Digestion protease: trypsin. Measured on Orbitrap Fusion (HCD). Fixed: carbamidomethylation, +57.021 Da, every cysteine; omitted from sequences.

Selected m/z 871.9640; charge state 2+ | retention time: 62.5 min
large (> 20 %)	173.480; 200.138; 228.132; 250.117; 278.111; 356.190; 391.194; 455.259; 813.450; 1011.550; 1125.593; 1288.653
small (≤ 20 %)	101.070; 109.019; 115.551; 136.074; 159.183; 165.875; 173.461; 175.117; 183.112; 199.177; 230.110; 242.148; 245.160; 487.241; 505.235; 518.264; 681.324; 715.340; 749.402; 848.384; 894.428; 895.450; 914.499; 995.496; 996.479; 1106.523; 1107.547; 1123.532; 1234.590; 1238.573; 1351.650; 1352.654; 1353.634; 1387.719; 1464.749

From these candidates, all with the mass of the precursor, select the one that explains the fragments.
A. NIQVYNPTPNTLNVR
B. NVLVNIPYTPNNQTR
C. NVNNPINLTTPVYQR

Answer A: NIQVYNPTPNTLNVR.

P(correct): 99%
Matched peaks: [(175.12, "y(1)"), (813.45, "y(7)"), (914.50, "y(8)"), (1011.55, "y(9)"), (1125.59, "y(10)"), (1288.65, "y(11)"), (1387.72, "y(12)"), (228.13, "b(2)"), (356.19, "b(3)"), (455.26, "b(4)"), (715.34, "b(6)-NH3"), (200.14, "a(2)"), (242.15, "int(IQ)"), (505.24, "int(QVYN)"), (101.07, "imm Q"), (136.07, "imm Y")]
Probably co-isolated: NYILDQTNVYGSAQR (2+, m/z 871.43): b(2) 278.11, b(3) 391.19, y(5) 518.26, y(6) 681.32, y(10) 1123.53, y(11) 1238.57, y(12) 1351.65